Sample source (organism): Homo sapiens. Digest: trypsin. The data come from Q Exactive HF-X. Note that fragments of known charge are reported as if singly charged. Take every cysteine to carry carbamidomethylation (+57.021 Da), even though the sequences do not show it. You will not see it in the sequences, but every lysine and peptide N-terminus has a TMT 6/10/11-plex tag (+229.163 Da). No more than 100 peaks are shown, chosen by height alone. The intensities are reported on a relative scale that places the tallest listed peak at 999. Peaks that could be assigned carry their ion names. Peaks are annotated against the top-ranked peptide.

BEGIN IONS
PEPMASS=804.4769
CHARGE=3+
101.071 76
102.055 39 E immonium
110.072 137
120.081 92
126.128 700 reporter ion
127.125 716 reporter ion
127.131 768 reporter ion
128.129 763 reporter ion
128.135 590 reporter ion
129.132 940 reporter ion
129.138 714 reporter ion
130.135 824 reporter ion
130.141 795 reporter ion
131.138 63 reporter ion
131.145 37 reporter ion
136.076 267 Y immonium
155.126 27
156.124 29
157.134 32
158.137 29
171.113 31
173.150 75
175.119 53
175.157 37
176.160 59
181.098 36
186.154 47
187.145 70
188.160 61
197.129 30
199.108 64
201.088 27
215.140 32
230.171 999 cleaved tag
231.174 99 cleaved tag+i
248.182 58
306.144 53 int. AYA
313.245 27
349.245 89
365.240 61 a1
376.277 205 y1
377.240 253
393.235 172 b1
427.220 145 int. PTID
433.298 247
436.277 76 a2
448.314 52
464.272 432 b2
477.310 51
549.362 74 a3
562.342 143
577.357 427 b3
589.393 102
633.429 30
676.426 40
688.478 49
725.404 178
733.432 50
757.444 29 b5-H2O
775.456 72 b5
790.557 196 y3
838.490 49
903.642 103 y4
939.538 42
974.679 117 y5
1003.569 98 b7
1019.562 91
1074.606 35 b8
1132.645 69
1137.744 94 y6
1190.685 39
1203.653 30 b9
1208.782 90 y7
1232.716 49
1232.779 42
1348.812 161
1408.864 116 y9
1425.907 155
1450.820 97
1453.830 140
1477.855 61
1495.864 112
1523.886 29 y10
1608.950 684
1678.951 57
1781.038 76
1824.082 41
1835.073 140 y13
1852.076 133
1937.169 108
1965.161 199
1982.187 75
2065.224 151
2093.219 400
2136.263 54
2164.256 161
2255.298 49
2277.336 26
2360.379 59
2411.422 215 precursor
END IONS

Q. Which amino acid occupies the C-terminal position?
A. Lysine (K).

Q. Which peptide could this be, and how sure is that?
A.
* YAIPTIDAEAYAIGKK	98%

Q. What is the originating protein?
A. E3 ubiquitin-protein ligase RBBP6 (RBBP6, Q7Z6E9), residues 218 to 233.

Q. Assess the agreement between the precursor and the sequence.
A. The expected m/z is 804.4766, making the error +0.3 ppm.

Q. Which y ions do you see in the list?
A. y1, y3, y4, y5, y6, y7, y9, y10 and y13.